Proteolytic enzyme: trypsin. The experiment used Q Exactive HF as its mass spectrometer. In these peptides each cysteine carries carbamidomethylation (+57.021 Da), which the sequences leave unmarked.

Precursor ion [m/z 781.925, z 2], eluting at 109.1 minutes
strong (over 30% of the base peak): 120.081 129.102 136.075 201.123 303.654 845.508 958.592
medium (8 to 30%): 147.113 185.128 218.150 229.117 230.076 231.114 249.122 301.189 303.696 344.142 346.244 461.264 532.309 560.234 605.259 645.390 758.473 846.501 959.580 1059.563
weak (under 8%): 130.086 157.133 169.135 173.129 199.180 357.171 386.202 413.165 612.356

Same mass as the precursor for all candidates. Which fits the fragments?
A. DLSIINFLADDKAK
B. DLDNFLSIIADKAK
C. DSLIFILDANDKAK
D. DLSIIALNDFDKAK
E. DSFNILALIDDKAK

B

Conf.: firm, 99%
Annotated peaks:
mz,ion
120.081,F immonium
129.102,y(1)-H2O
130.086,y(1)-NH3
147.113,y(1)
157.133,IA-CO internal
185.128,IA internal
201.123,a(2)
218.150,y(2)
229.117,b(2)
230.076,DN internal
344.142,b(3)
346.244,y(3)
386.202,ADKA internal
461.264,y(4)
532.309,y(5)
605.259,b(5)
645.390,y(6)
758.473,y(7)
845.508,y(8)
958.592,y(9)